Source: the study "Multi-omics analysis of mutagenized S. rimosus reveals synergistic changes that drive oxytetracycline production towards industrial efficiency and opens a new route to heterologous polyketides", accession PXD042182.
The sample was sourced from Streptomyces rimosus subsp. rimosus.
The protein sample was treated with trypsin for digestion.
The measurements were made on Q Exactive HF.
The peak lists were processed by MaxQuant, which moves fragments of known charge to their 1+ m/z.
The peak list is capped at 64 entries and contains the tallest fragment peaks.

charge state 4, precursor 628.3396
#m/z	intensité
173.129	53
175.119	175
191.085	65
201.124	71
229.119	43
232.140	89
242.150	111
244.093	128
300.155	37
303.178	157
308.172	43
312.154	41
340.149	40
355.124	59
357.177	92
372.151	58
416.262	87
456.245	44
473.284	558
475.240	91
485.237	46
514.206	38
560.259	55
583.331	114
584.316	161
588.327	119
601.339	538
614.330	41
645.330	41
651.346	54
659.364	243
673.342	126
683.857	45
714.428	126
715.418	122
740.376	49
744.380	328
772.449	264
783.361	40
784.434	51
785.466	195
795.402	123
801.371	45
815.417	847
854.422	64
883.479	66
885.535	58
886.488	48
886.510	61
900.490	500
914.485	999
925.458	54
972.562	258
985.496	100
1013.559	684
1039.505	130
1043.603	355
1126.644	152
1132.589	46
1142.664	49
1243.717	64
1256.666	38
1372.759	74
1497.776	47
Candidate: AVHHDLAAVVLQDQIDALQGLAGR, probability 99%
Molecular formula: C109H180N34O34
Calculated monoisotopic mass: 2509.3401 Da
Error: -4.3 ppm
Bonds covered: 19 of 23
From protein: Prolyl tripeptidyl peptidase (ptpA1, A0ABY3Z0H3)
Order not fixed by the main ion series: A1-H3, H4-D5, D13-Q14
Fragment annotation:
  175.12 y1+
  201.12 internal-DL-CO
  229.12 internal-DL
  232.14 y2+
  242.15 internal-LQ
  244.09 internal-QD
  300.16 internal-DLA
  303.18 y3+
  308.17 b3+
  357.18 internal-LQD
  372.15 internal-QDQ
  416.26 y4+
  456.25 internal-VLQD
  473.28 y5+
  485.24 internal-LQDQ
  560.26 b5+
  584.32 y6-NH3+
  601.34 y6+
  673.34 b6+
  683.86 y13-H2O++
  714.43 y7+
  744.38 b7+
  785.47 y8+
  815.42 b8+
  886.49 a9+
  900.49 y9+
  914.49 b9+
  1013.56 b10+
  1126.64 b11+
  1256.67 y12+
  1497.78 b14+